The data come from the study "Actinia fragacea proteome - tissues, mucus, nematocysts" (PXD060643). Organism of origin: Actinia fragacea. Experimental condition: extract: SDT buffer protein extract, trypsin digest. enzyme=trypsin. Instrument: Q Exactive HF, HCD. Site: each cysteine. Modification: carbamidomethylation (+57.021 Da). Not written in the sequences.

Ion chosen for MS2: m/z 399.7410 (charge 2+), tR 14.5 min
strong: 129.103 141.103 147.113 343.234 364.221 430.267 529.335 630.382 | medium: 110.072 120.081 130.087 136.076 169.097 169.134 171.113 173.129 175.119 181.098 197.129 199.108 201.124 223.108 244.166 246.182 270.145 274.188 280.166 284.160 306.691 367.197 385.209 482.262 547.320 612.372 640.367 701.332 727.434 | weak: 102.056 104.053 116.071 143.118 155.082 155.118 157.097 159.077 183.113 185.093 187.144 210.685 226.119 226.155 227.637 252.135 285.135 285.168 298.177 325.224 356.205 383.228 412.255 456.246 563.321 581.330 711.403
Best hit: APTVSPVK
Match confidence: 99%
Molecular formula: C36H63N9O11
Theoretical neutral mass: 797.4647 Da
Error: +3.4 ppm
Intensity explained: 80%
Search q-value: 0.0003
Measured neutral mass: 797.467 Da
Peak labels: {"y1-H2O": 129.103, "y1-NH3": 130.087, "a2": 141.103, "y1": 147.113, "int(SP-CO)": 157.097, "b2": 169.097, "int(PV-CO)": 169.134, "int(PT-CO)": 171.113, "int(TV-CO)": 173.129, "int(PT-H2O)": 181.098, "int(TV-H2O)": 183.113, "int(SP)": 185.093, "int(PV)": 197.129, "int(PT)": 199.108, "int(TV)": 201.124, "y2": 246.182, "b3-H2O": 252.135, "b3": 270.145, "int(PTV-H2O)": 280.166, "int(VSP)": 284.160, "int(PTV)": 298.177, "y6-H2O++": 306.691, "y3-H2O": 325.224, "y3": 343.234, "y7++": 364.221, "int(VSPV)": 383.228, "int(PTVS)": 385.209, "y4-H2O": 412.255, "y4": 430.267, "b5": 456.246, "int(PTVSP)": 482.262, "y5": 529.335, "int(PTVSPV)": 581.330, "y6-H2O": 612.372, "y6": 630.382, "y7": 727.434}